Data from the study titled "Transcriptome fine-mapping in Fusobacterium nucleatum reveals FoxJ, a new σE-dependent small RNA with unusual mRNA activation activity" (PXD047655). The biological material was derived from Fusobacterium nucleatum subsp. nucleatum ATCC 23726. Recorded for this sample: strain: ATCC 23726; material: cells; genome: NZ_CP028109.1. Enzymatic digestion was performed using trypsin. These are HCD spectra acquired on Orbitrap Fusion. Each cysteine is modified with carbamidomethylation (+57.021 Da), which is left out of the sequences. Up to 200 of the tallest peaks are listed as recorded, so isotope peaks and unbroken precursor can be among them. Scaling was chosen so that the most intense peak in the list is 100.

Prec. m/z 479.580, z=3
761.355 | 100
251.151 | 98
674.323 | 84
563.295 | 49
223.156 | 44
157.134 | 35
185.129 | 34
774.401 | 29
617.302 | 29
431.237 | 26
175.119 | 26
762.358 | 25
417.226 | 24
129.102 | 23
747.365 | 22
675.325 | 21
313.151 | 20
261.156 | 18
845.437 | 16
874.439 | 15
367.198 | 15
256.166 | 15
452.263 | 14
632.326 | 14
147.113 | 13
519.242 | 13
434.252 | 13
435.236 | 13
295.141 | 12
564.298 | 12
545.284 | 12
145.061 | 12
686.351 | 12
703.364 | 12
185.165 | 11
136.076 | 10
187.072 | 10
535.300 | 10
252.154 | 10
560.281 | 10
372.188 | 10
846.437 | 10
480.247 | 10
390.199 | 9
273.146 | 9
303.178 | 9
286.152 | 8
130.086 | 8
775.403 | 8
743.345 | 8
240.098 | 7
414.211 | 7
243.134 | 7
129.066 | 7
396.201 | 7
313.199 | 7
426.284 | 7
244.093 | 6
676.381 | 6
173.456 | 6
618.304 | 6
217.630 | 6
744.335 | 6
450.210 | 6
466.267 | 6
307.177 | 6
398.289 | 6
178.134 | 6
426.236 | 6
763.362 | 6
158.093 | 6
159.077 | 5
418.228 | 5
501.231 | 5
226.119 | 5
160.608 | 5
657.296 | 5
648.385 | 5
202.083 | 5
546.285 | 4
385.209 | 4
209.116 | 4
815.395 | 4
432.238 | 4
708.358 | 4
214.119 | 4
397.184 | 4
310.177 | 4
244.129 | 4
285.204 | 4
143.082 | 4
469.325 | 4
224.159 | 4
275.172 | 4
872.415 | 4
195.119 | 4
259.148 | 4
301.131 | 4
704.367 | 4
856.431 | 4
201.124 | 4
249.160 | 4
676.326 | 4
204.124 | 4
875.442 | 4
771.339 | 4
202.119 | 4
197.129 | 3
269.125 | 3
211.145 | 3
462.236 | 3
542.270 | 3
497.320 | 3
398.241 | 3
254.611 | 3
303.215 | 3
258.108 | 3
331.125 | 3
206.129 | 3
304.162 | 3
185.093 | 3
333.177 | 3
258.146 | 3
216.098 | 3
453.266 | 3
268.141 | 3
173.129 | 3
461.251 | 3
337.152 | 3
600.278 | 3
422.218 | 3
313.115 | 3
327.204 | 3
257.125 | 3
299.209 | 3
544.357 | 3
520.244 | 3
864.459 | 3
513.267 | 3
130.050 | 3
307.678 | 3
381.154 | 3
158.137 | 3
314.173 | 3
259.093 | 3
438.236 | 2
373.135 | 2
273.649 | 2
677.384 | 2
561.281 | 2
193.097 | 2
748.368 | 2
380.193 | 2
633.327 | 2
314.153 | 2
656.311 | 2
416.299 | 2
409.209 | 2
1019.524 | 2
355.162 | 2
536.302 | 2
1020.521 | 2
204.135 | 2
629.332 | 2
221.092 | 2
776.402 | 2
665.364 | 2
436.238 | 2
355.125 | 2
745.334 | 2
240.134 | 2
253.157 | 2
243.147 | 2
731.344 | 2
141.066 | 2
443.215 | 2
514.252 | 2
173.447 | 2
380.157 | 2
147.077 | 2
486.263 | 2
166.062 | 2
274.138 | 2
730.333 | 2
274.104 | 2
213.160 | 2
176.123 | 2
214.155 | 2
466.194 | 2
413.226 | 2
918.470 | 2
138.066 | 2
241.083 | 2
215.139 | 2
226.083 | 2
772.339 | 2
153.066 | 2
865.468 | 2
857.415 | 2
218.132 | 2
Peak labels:
* 761.36 = y7
* 251.15 = b2
* 674.32 = y6
* 563.30 = b5
* 223.16 = a2
* 617.30 = y5
* 431.24 = y3
* 175.12 = y1
* 762.36 = y7 13C
* 417.23 = b4-H2O
* 675.33 = y6 13C
* 313.15 = PSQ internal
* 874.44 = y8
* 435.24 = b4
* 295.14 = PSQ-H2O internal
* 564.30 = b5 13C
* 545.28 = b5-H2O
* 187.07 = GE internal
* 535.30 = a5
* 252.15 = b2 13C
* 560.28 = y4
* 273.15 = b5-H2O++
* 303.18 = y2
* 286.15 = y2-NH3
* 743.35 = y7-H2O
* 240.10 = EQ-H2O internal
* 414.21 = y3-NH3
* 396.20 = y11+++
* 244.09 = GGE internal
* 676.38 = b6
* 618.30 = y5 13C
* 744.34 = y7-NH3
* 426.24 = LPSQ internal
* 763.36 = y7 13C2
* 158.09 = y1-NH3
* 159.08 = GE-CO internal
* 418.23 = b4-H2O 13C
* 657.30 = y6-NH3
* 648.39 = a6
* 202.08 = SGG internal
* 546.29 = b5-H2O 13C
* 209.12 = b4-H2O++
* 432.24 = y3 13C
* 224.16 = a2 13C
* 856.43 = y8-H2O
* 201.12 = LS internal
* 676.33 = y6 13C2
* 875.44 = y8 13C
* 211.15 = LP internal
* 542.27 = y4-H2O
* 258.11 = EQ internal
* 185.09 = PS internal
* 258.15 = LSG internal
* 216.10 = SQ internal
* 173.13 = LS-CO internal
* 600.28 = y5-NH3
* 257.13 = QQ internal
* 513.27 = PSQLS internal
* 273.65 = b5-H2O++ 13C
* 677.38 = b6 13C
* 561.28 = y4 13C
* 314.15 = PSQ internal 13C
* 656.31 = y6-H2O
* 536.30 = a5 13C
* 436.24 = b4 13C
* 745.33 = y7-NH3 13C
* 240.13 = LSG-H2O internal
* 253.16 = b2 13C2
* 176.12 = y1 13C
* 413.23 = y3-H2O
* 226.08 = GGE-H2O internal
* 857.42 = y8-NH3
ID: HLPSQLSGGEQQR
Assignment confidence: firm, 99%
Modifications: none
Intensity explained: 55%
Backbone bonds with an ion: 10 of 12
Taxon: Fusobacterium nucleatum
Order taken from the database: H1-L2, P3-S4
Apparently also in the isolation window: SGEGYVGYK, charge 2, m/z 480.23; its peaks: b2 145.06, y1 147.11, b3 274.10, y2 310.18, b4 331.13, y3 367.20, y4 466.27, y5 629.33, y6 686.35, y7 815.40, y8 872.42